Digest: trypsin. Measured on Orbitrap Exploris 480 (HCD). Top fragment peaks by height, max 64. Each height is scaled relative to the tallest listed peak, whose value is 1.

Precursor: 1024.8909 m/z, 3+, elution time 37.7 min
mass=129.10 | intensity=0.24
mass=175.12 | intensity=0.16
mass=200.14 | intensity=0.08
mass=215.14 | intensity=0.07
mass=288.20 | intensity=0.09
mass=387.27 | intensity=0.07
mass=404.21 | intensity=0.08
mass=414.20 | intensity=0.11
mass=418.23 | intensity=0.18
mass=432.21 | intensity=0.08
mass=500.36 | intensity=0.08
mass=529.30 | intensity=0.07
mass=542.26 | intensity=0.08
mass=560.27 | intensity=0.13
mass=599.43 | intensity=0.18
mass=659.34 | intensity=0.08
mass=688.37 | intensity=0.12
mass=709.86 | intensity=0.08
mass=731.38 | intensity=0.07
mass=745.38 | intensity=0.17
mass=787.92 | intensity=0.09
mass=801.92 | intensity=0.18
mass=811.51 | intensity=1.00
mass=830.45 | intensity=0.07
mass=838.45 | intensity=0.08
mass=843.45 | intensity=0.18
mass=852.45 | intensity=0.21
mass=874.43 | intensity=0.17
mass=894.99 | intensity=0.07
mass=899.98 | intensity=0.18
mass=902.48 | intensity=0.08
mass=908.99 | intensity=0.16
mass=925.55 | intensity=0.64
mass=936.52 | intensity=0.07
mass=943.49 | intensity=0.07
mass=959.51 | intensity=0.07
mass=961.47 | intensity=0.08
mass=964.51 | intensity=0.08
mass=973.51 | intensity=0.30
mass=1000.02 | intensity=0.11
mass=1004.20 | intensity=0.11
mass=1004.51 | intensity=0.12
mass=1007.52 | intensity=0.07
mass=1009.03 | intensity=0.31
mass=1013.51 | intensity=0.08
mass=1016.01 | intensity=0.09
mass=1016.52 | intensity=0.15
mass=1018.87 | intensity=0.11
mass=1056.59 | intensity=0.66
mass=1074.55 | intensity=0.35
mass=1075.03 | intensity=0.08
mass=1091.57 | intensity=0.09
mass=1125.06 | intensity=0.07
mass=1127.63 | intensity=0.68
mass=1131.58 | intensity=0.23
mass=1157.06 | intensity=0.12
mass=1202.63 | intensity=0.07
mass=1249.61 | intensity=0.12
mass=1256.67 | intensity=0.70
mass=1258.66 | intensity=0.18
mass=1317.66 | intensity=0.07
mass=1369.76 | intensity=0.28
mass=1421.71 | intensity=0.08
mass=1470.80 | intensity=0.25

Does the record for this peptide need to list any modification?
No, nothing to report.

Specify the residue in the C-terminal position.
Arginine, written R.

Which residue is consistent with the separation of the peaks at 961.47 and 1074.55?
It works out to 113.08, which fits leucine or isoleucine (L/I) (residue mass 113.08).

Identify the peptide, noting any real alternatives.
1. SGSSLQKGESLKDTALTLEAMNPDVLVIR (99%)

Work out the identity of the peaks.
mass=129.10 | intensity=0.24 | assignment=?
mass=175.12 | intensity=0.16 | assignment=y(1)
mass=200.14 | intensity=0.08 | assignment=?
mass=215.14 | intensity=0.07 | assignment=int. LT
mass=288.20 | intensity=0.09 | assignment=y(2)
mass=387.27 | intensity=0.07 | assignment=y(3)
mass=404.21 | intensity=0.08 | assignment=a(5)
mass=414.20 | intensity=0.11 | assignment=b(5)-H2O
mass=418.23 | intensity=0.18 | assignment=?
mass=432.21 | intensity=0.08 | assignment=b(5)
mass=500.36 | intensity=0.08 | assignment=y(4)
mass=529.30 | intensity=0.07 | assignment=?
mass=542.26 | intensity=0.08 | assignment=b(6)-H2O
mass=560.27 | intensity=0.13 | assignment=b(6)
mass=599.43 | intensity=0.18 | assignment=y(5)
mass=659.34 | intensity=0.08 | assignment=b(13)^2
mass=688.37 | intensity=0.12 | assignment=b(7)
mass=709.86 | intensity=0.08 | assignment=b(14)^2
mass=731.38 | intensity=0.07 | assignment=?
mass=745.38 | intensity=0.17 | assignment=b(8)
mass=787.92 | intensity=0.09 | assignment=?
mass=801.92 | intensity=0.18 | assignment=b(16)^2
mass=811.51 | intensity=1.00 | assignment=y(7)
mass=830.45 | intensity=0.07 | assignment=?
mass=838.45 | intensity=0.08 | assignment=?
mass=843.45 | intensity=0.18 | assignment=b(17)-H2O^2
mass=852.45 | intensity=0.21 | assignment=b(17)^2
mass=874.43 | intensity=0.17 | assignment=b(9)
mass=894.99 | intensity=0.07 | assignment=?
mass=899.98 | intensity=0.18 | assignment=b(18)-H2O^2
mass=902.48 | intensity=0.08 | assignment=?
mass=908.99 | intensity=0.16 | assignment=b(18)^2
mass=925.55 | intensity=0.64 | assignment=y(8)
mass=936.52 | intensity=0.07 | assignment=?
mass=943.49 | intensity=0.07 | assignment=?
mass=959.51 | intensity=0.07 | assignment=?
mass=961.47 | intensity=0.08 | assignment=b(10)
mass=964.51 | intensity=0.08 | assignment=b(19)-H2O^2
mass=973.51 | intensity=0.30 | assignment=b(19)^2
mass=1000.02 | intensity=0.11 | assignment=b(20)-H2O^2
mass=1004.20 | intensity=0.11 | assignment=?
mass=1004.51 | intensity=0.12 | assignment=?
mass=1007.52 | intensity=0.07 | assignment=?
mass=1009.03 | intensity=0.31 | assignment=b(20)^2
mass=1013.51 | intensity=0.08 | assignment=?
mass=1016.01 | intensity=0.09 | assignment=?
mass=1016.52 | intensity=0.15 | assignment=?
mass=1018.87 | intensity=0.11 | assignment=precursor-H2O^3
mass=1056.59 | intensity=0.66 | assignment=y(9)
mass=1074.55 | intensity=0.35 | assignment=b(11)
mass=1075.03 | intensity=0.08 | assignment=?
mass=1091.57 | intensity=0.09 | assignment=?
mass=1125.06 | intensity=0.07 | assignment=?
mass=1127.63 | intensity=0.68 | assignment=y(10)
mass=1131.58 | intensity=0.23 | assignment=b(22)^2
mass=1157.06 | intensity=0.12 | assignment=?
mass=1202.63 | intensity=0.07 | assignment=b(12)
mass=1249.61 | intensity=0.12 | assignment=?
mass=1256.67 | intensity=0.70 | assignment=y(11)
mass=1258.66 | intensity=0.18 | assignment=?
mass=1317.66 | intensity=0.07 | assignment=b(13)
mass=1369.76 | intensity=0.28 | assignment=y(12)
mass=1421.71 | intensity=0.08 | assignment=?
mass=1470.80 | intensity=0.25 | assignment=y(13)

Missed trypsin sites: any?
The peptide has 2, after K7 and K12.

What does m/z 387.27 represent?
The ion observed at m/z 387.27 is y(3). It represents the last 3 residues (VIR), charge 1+.